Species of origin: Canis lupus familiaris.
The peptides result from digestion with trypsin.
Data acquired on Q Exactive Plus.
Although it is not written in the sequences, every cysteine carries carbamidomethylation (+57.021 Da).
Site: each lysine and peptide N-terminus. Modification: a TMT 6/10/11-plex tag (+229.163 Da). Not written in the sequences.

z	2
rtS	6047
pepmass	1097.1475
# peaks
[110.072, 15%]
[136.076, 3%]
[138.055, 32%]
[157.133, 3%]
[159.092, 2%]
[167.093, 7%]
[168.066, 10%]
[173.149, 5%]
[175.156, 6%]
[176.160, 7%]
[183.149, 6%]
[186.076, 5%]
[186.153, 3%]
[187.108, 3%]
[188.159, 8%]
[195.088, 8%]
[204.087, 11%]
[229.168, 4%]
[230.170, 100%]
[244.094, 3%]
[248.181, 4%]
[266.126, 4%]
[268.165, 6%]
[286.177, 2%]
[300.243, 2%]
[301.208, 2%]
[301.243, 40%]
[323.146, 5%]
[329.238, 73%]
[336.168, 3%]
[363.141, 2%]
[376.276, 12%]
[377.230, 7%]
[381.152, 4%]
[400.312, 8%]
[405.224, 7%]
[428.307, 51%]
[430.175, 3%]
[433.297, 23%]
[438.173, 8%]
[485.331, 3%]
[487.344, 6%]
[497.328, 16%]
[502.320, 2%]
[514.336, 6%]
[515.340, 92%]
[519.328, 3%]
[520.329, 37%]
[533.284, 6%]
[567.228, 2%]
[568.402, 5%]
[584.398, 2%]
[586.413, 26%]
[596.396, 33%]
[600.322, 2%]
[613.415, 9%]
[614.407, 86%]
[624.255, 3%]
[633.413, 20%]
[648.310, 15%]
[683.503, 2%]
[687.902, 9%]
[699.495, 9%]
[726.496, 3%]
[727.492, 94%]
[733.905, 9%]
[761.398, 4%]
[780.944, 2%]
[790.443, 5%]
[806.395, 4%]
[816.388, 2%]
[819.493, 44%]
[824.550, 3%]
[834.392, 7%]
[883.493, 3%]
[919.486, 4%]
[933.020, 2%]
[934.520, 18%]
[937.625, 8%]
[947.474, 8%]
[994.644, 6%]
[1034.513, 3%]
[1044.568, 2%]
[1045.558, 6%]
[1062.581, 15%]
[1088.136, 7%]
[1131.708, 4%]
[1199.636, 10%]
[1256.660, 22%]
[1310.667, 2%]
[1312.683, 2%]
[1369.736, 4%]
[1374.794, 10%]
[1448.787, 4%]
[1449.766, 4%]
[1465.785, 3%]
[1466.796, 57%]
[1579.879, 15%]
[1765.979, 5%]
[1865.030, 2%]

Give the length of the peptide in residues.
Residue count: 16.

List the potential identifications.
- VVSVLPIGHQDWLSGK (prob. 99%)

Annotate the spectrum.
376.28 = y1, 433.30 = y2, 520.33 = y3, 633.41 = y4, 819.49 = y5, 934.52 = y6, 1062.58 = y7, 1199.64 = y8, 600.32 = y8++, 1256.66 = y9, 1369.74 = y10, 1466.80 = y11, 733.91 = y11++, 1579.88 = y12, 790.44 = y12++, 1765.98 = y14, 883.49 = y14++, 933.02 = y15++, 329.24 = b1, 428.31 = b2, 515.34 = b3, 614.41 = b4, 727.49 = b5, 824.55 = b6, 937.63 = b7, 994.64 = b8, 1131.71 = b9, 1374.79 = b11, 687.90 = b11++, 780.94 = b12++, 502.32 = y3-H2O, 1044.57 = y7-H2O, 1045.56 = y7-NH3, 1448.79 = y11-H2O, 1449.77 = y11-NH3, 497.33 = b3-H2O, 596.40 = b4-H2O, 301.24 = a1, 400.31 = a2, 487.34 = a3, 586.41 = a4, 699.50 = a5, 1088.14 = parent-H2O++, 167.09 = internal GH-CO, 187.11 = internal VS, 195.09 = internal GH, 244.09 = internal QD, 266.13 = internal HQ, 268.17 = internal PIG, 286.18 = internal VSV, 323.15 = internal GHQ, 381.15 = internal HQD, 405.22 = internal PIGH, 430.18 = internal QDW, 438.17 = internal GHQD, 533.28 = internal PIGHQ, 567.23 = internal HQDW, 648.31 = internal PIGHQD, 110.07 = immonium H, 159.09 = immonium W, 230.17 = whole tag